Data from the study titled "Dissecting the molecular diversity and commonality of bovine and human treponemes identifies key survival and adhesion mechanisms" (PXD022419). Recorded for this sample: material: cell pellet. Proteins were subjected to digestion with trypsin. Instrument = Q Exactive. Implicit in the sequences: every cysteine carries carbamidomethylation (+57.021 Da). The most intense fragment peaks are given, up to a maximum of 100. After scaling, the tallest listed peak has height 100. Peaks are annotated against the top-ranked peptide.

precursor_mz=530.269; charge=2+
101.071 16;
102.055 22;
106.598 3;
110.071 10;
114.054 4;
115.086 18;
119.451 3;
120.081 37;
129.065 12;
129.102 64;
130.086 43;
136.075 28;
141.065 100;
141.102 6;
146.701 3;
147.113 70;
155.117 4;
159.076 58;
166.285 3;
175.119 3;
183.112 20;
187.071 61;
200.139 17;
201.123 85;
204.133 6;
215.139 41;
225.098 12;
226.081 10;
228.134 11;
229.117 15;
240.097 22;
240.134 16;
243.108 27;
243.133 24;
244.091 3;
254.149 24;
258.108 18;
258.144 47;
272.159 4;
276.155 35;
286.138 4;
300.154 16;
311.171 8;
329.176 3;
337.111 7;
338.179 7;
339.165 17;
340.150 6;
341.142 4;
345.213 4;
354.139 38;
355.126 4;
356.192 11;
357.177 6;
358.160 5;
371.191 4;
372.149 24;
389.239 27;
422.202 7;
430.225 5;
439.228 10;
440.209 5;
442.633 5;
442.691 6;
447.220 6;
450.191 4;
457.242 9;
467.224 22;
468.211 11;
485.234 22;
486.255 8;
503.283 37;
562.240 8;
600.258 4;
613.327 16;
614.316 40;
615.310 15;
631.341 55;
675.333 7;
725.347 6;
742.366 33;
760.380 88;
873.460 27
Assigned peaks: y1 +K at 147.113 | y2 +E at 276.155 | y3 +I at 389.239 | y4 +N at 503.283 | y5 +Q at 631.341 | y6 +E at 760.380 | y7 +L at 873.460 | b2 +AD at 187.071 | b3 +L at 300.154 | y1-H2O at 129.102 | y1-NH3 at 130.086 | y2-H2O at 258.144 | y4-NH3 at 486.255 | y5-H2O at 613.327 | y5-NH3 at 614.316 | y6-H2O at 742.366 | a2 at 159.076 | a3 at 272.159 | internal NI-CO at 200.139 | internal DL-CO at 201.123 | internal LE-CO at 215.139 | internal NI at 228.134 | internal DL at 229.117 | internal EQ-H2O at 240.097 | internal QN at 243.108 | internal LE at 243.133 | internal EQ at 258.108 | internal NIE-H2O at 339.165 | internal DLE-H2O at 340.150 | internal EQN-H2O at 354.139 | internal QNI at 356.192 | internal NIE at 357.177 | internal DLE at 358.160 | internal LEQ at 371.191 | internal EQN at 372.149 | internal LEQN at 485.234 | imm. Q at 101.071 | imm. E at 102.055
Plausible peptides:
- ADLEQNIEK: 99%
Theoretical neutral mass: 1058.5244 Da
Explained intensity: 70%
Bonds covered: 7 of 8
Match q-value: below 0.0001
Protein match: Uncharacterized protein (HMPREF9195_00429, A0AA87NTM1)
Observed mass: 1058.523 Da
Residues the ladder does not order: A1-D2